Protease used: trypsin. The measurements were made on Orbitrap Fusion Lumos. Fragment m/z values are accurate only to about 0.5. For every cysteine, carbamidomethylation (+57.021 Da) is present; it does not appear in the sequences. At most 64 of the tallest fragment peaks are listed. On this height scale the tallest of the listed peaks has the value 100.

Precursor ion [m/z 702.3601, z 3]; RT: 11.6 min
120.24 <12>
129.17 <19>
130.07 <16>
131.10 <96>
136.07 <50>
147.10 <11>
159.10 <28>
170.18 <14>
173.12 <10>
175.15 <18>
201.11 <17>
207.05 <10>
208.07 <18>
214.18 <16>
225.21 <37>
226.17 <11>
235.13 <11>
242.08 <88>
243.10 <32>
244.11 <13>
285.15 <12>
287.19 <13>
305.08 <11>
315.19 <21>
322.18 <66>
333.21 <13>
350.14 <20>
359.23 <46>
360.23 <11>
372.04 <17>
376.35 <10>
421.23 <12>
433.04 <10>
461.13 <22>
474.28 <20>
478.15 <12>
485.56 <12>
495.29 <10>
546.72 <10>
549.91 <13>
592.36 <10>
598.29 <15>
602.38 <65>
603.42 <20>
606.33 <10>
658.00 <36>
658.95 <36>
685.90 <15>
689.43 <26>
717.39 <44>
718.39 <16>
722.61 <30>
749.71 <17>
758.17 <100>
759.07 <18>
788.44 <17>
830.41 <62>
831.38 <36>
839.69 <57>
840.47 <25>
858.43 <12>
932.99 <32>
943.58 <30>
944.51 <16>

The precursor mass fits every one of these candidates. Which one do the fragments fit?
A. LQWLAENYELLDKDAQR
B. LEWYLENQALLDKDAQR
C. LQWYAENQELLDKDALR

C - LQWYAENQELLDKDALR.

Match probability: 0.99
Assignments: 175.15 (y1) | 359.23 (y3) | 474.28 (y4) | 602.38 (y5) | 717.39 (y6) | 830.41 (y7) | 943.58 (y8) | 658.00 (y11^2) | 722.61 (y12^2) | 758.17 (y13^2) | 839.69 (y14^2) | 242.08 (b2) | 685.90 (b11-18^2) | 214.18 (a2) | 136.07 (immonium Y) | 159.10 (immonium W) | 360.23 (y3 isotope) | 603.42 (y5 isotope) | 718.39 (y6 isotope) | 831.38 (y7 isotope) | 944.51 (y8 isotope)